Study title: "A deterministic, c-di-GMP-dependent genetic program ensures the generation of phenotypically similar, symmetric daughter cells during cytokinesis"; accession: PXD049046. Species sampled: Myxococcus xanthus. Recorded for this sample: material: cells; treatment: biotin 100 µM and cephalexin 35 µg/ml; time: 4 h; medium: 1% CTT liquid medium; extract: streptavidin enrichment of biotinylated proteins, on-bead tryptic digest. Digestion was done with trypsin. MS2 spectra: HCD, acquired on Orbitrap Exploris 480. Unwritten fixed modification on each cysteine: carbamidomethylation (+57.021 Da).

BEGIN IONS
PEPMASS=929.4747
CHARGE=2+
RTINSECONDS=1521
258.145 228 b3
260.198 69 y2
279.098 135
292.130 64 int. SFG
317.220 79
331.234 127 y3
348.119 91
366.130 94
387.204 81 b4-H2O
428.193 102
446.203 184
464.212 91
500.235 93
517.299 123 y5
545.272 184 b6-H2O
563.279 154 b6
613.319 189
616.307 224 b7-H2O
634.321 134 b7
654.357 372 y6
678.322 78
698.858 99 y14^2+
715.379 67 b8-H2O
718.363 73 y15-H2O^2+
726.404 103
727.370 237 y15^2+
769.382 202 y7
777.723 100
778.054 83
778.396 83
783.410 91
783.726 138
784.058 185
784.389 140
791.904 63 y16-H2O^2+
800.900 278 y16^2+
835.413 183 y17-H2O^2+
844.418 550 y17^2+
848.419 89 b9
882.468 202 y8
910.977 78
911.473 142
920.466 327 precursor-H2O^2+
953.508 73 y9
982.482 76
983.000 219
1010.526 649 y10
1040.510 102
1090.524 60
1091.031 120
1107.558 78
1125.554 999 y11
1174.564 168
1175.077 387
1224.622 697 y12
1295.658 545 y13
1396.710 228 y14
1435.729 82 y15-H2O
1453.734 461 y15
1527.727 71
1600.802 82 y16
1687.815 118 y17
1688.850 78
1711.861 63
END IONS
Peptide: AVSFGTAVDGALDHGEALK
Confidence: very high
Mods: none
Elemental formula: C81H128N22O28
Monoisotopic mass: 1856.9268 Da
Precursor mass error: +4.3 ppm
Backbone bonds with an ion: 15 of 18
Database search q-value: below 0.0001